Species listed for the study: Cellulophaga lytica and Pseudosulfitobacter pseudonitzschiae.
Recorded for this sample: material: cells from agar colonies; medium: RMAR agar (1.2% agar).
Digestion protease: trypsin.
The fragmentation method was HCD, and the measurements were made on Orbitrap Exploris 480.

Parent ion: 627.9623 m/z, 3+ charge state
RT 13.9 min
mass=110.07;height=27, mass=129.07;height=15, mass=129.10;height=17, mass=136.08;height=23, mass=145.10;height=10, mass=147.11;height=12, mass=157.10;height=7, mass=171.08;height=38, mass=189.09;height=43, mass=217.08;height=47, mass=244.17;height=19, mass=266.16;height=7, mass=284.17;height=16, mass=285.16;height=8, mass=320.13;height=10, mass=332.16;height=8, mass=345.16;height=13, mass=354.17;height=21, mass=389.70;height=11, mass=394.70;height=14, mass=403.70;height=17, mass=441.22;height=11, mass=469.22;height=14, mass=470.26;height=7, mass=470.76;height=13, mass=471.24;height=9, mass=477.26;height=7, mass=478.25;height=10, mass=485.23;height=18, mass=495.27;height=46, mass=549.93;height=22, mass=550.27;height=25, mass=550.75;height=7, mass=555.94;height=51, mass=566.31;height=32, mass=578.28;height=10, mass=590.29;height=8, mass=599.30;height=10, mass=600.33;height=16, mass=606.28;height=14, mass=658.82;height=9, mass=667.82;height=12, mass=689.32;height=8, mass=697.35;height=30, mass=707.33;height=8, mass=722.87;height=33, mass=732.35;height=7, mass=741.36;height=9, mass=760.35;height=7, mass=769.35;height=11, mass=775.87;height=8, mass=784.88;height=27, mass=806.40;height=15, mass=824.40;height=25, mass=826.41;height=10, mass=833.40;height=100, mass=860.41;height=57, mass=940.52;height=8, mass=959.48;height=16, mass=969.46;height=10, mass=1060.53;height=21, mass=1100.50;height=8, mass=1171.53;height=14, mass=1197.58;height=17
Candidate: TDPSFHHTVYMAPNHK (prob. 99%)
Precursor mass error: +1.2 ppm
Share of listed intensity explained: 61%
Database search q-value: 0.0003
Protein's organism: Cellulophaga lytica
Observed mass: 1880.865 Da
Termini: one end was not made by the enzyme
Residues the ladder does not order: T1-D2, P13-N14
Ions assigned:
m/z 833.40: y14²⁺
m/z 860.41: y7
m/z 555.94: y14³⁺
m/z 217.08: b2
m/z 495.27: y4
m/z 189.09: a2
m/z 566.31: y5
m/z 697.35: y6
m/z 784.88: y13²⁺
m/z 110.07: immonium H
m/z 824.40: y14-H2O²⁺
m/z 136.08: immonium Y
m/z 1060.53: y9
m/z 1197.58: y10
m/z 129.10: y1-H2O
m/z 284.17: y2
m/z 959.48: y8
m/z 606.28: int(PSFHH)
m/z 469.22: int(PSFH)
m/z 667.82: y11²⁺
m/z 147.11: y1
m/z 599.30: y10²⁺
m/z 478.25: y4-NH3
m/z 741.36: y12²⁺
m/z 658.82: y11-H2O²⁺
m/z 775.87: y13-H2O²⁺
m/z 707.33: int(PSFHHT)
m/z 590.29: y10-H2O²⁺
m/z 266.16: y2-H2O
m/z 477.26: y4-H2O